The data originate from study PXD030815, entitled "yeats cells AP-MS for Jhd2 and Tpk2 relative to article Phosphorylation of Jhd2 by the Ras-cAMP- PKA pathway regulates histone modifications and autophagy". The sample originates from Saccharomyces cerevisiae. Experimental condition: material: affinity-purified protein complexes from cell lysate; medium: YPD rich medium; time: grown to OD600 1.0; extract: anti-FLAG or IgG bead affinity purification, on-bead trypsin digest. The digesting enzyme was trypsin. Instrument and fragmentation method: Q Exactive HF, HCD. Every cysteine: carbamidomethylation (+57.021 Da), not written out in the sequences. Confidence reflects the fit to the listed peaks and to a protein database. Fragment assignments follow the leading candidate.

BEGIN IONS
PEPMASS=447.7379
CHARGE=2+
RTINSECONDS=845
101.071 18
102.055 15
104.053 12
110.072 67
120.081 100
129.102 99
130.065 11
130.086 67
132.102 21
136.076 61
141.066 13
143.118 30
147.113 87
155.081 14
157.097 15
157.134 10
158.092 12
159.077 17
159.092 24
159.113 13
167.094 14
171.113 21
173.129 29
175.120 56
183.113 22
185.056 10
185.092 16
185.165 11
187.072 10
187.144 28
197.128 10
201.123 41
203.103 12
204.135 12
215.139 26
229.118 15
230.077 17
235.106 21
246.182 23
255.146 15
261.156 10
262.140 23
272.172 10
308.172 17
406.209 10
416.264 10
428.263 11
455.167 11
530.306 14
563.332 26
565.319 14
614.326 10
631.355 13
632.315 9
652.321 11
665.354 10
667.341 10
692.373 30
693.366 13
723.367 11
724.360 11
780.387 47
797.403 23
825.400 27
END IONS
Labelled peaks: 175.120 (y1+) | 416.264 (y3+) | 563.332 (y4+) | 692.373 (y5+) | 203.103 (b2+) | 158.092 (y1-NH3+) | 185.092 (b2-H2O+) | 101.071 (imm. Q) | 102.055 (imm. E) | 120.081 (imm. F)
Leading candidate: TTEFQLR
Probability correct: 95%
Competing matches: nothing close
Mods: none | Chemical formula: C39H63N11O13 | Monoisotopic mass: 893.4607 Da | Intensity explained: 20% | From protein: Negative growth regulatory protein NGR1 (NGR1, P32831) | Residues: 371-377 | Taxon: Saccharomyces cerevisiae | Order not fixed by the main ion series: Q5-L6